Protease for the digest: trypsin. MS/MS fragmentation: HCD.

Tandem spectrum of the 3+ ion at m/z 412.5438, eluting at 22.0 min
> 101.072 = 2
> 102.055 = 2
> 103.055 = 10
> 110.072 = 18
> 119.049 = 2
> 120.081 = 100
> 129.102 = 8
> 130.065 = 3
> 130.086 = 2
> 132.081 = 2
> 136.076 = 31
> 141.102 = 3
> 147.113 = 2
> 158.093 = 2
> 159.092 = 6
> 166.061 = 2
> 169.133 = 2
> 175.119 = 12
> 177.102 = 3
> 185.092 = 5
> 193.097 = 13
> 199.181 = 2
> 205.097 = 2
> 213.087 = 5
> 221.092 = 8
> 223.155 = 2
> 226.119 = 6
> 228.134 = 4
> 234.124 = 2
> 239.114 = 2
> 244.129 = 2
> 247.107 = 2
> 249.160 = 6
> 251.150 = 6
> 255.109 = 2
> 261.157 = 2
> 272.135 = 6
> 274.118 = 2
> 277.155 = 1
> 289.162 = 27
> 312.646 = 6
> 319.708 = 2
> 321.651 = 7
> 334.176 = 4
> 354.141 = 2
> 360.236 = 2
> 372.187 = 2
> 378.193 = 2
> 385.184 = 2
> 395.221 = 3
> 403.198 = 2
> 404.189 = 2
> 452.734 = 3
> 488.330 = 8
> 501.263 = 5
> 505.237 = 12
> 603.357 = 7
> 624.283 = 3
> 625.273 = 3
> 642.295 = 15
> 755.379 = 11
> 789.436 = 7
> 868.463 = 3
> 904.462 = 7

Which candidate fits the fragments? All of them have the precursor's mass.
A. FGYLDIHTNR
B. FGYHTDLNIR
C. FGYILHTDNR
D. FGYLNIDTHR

C
Matched fragment ions of the b and y series: 6 for A, 3 for B, 10 for C and 5 for D.

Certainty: 99%
Peaks accounted for: immonium H (110.072), immonium F (120.081), immonium Y (136.076), y1-NH3 (158.093), y1 (175.119), a2 (177.102), internal GY-CO (193.097), b2 (205.097), internal GY (221.092), internal LH-CO (223.155), internal HT (239.114), internal YI-CO (249.160), internal LH (251.150), y2-NH3 (272.135), internal YI (277.155), y2 (289.162), y5-H2O 2+ (312.646), y5 2+ (321.651), internal GYI (334.176), internal HTD (354.141), y6 2+ (378.193), y3 (404.189), y4 (505.237), y5-H2O (624.283), y5-NH3 (625.273), y5 (642.295), y6 (755.379), y7 (868.463)